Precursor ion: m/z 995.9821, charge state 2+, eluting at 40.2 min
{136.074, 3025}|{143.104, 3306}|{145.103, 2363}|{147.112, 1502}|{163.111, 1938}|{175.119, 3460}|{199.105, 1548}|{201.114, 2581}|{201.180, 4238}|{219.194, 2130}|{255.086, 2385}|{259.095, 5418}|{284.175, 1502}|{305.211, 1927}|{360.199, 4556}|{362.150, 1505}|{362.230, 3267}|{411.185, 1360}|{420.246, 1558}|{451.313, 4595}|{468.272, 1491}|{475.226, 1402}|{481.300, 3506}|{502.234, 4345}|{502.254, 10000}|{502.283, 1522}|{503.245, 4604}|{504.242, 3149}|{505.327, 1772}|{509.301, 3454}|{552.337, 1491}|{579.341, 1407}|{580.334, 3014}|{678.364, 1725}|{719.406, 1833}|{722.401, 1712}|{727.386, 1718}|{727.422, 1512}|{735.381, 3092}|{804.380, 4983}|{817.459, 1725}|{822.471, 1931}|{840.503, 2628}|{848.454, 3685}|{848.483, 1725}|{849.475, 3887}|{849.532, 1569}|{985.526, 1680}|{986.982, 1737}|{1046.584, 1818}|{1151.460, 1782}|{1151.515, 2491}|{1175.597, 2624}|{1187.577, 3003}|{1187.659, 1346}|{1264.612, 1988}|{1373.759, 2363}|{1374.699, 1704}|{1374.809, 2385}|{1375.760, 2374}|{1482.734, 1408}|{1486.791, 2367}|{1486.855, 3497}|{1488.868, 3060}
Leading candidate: [+304.2054]-GFAFITMDTVEDANR (high)
Calculated monoisotopic mass: 1989.9773 Da
Mass error: -13.9 ppm
Backbone bonds with an ion: 9 of 14
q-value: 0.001
Protein match: RRM domain-containing protein (Ahy_Scaffold1g107168, A0A444WUP1)
Position in protein: 114-128
Precursor neutral mass: 1989.950 Da
Order not fixed by the main ion series: T6-D8, T9-E11, A13-N14
Marked peaks: y1 = 175.119, intact tag = 305.211, y3 = 360.199, b1 = 362.230, y4 = 475.226, a2 = 481.300, b2 = 509.301, a3 = 552.337, b3 = 580.334, b4 = 727.422, y7 = 804.380, b5-H2O = 822.471, b5 = 840.503, precursor-H2O++ = 986.982, y10 = 1151.515

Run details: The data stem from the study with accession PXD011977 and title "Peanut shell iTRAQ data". This sample is of Arachis hypogaea origin. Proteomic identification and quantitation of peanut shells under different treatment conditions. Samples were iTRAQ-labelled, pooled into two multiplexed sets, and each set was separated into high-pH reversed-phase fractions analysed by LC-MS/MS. Conditions of this sample: run type: fraction series; material: shell; extract: high-pH reversed-phase peptide fraction; itraq channels: mixed treatment conditions. Protease: trypsin. Instrument: TripleTOF 5600.